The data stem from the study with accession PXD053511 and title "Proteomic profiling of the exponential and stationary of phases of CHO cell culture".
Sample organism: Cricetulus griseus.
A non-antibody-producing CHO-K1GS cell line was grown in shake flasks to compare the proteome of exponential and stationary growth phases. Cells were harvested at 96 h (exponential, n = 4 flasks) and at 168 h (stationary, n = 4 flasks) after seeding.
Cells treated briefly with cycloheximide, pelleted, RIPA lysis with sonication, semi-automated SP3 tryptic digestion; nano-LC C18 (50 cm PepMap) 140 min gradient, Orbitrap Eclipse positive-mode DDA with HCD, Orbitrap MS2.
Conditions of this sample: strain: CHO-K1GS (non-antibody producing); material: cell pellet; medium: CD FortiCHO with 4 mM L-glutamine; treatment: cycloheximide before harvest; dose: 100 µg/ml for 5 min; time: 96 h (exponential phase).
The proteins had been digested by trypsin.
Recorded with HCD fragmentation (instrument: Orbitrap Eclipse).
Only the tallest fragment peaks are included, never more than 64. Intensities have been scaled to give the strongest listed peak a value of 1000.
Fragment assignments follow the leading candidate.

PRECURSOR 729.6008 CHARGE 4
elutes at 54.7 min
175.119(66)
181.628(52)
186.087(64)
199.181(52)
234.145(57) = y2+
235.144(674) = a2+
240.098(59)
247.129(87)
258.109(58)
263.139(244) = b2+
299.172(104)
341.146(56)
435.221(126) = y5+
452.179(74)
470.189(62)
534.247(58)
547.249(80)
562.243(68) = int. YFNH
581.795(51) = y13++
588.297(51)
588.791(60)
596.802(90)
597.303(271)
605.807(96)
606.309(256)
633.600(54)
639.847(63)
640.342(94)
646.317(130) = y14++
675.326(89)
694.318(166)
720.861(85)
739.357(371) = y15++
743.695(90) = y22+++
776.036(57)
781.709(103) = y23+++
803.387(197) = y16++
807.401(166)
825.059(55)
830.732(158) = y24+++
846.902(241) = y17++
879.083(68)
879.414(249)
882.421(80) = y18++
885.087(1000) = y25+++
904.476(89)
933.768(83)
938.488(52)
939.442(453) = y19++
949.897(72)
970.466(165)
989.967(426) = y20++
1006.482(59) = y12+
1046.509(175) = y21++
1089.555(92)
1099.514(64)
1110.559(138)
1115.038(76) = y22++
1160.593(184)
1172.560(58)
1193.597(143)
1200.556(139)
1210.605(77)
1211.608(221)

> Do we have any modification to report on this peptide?
None to report.

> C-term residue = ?
Lysine (K)

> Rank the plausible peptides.
VYYFNHITNASQWERPSGGSSVGGSSK (very high)
Probable co-eluting peptide: NAIANASTLAEVER, 2+, precursor 729.88. Ions: y1+ 175.119, b2+ 186.087, b3+ 299.172, y8+ 904.476, y10+ 1089.555, y11+ 1160.593